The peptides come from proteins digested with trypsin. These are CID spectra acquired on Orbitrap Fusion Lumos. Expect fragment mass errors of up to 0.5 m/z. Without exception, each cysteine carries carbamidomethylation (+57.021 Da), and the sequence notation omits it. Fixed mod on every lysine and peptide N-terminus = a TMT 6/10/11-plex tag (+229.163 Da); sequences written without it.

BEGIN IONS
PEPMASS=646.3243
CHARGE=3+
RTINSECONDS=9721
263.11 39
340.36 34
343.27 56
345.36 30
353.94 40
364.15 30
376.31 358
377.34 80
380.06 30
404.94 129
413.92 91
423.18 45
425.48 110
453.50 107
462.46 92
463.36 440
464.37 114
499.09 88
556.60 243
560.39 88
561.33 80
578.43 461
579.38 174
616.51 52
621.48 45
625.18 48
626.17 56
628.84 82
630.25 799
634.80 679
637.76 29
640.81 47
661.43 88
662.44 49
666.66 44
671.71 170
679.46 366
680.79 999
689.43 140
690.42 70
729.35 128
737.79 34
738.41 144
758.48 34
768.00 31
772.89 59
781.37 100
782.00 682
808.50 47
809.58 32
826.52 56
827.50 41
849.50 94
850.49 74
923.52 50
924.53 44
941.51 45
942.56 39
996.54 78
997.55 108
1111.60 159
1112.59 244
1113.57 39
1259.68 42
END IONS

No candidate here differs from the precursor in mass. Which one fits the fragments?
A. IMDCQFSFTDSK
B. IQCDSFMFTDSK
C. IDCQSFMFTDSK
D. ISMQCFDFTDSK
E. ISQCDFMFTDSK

D - ISMQCFDFTDSK. Counting the matched b and y ions gives 9 for A, 9 for B, 9 for C, 15 for D and 10 for E.

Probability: 0.99
Identified fragments:
y4++ 340.36
b1+ 343.27
y1+ 376.31
y1+ M+1 377.34
y5++ 413.92
b5++ 425.48
y6-H2O++ 462.46
y2+ 463.36
y2+ M+1 464.37
b6++ 499.09
b7++ 556.60
y3-H2O+ 560.39
y3+ 578.43
y3+ M+1 579.38
b8++ 630.25
y4-H2O+ or a4+ 661.43
y4+ 679.46
b9++ 680.79
b4+ 689.43
b4+ M+1 690.42
b11++ 781.37
y5-H2O+ 808.50
y5+ 826.52
b5+ 849.50
y6-H2O+ 923.52
y6+ 941.51
b6+ 996.54
b7+ 1111.60